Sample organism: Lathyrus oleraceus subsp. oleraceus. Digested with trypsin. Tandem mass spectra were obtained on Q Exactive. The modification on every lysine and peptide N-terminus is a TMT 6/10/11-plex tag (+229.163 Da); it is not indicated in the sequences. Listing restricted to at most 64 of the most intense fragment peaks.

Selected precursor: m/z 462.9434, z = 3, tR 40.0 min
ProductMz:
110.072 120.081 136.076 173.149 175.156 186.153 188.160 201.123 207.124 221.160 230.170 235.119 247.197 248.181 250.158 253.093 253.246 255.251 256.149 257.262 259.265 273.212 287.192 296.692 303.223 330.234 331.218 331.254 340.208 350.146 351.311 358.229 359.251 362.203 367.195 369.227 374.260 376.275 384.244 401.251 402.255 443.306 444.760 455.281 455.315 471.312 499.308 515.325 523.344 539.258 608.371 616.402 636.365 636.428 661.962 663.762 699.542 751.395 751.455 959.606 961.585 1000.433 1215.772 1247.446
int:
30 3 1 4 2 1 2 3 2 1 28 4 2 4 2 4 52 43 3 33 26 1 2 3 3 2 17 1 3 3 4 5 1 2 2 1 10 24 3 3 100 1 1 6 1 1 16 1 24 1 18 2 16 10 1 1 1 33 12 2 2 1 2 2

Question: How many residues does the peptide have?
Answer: A total of 8 residues.

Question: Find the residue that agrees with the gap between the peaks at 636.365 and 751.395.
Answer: The interval measures 115.030 and matches aspartate (D), residue mass 115.027.

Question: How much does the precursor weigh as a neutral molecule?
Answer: 1385.808 Da, the result of (m/z minus 1.00728) times 3.

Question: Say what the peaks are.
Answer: [(376.275, "y1 +K"), (523.344, "y2 +F"), (636.428, "y3 +L"), (751.455, "y4 +D"), (444.760, "y5(2+) +H"), (331.218, "b1 +T"), (402.255, "b2 +A"), (499.308, "b3 +P"), (636.365, "b4 +H"), (751.395, "b5 +D"), (359.251, "y1-NH3"), (384.244, "b2-H2O"), (367.195, "b5-H2O(2+)"), (303.223, "a1"), (374.260, "a2"), (471.312, "a3"), (608.371, "a4"), (207.124, "internal PH-CO"), (235.119, "internal PH"), (253.093, "internal HD"), (350.146, "internal PHD"), (110.072, "immonium H"), (120.081, "immonium F"), (230.170, "cleaved tag")]

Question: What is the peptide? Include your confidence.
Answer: TAPHDLFK (0.99)

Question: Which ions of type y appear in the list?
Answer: y1, y2, y3, y4 and y5.

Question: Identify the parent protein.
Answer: DnaJ protein ERDJ3B (KIW84_030927, A0A9D5AZZ0, Pisum sativum), residues 246 to 253.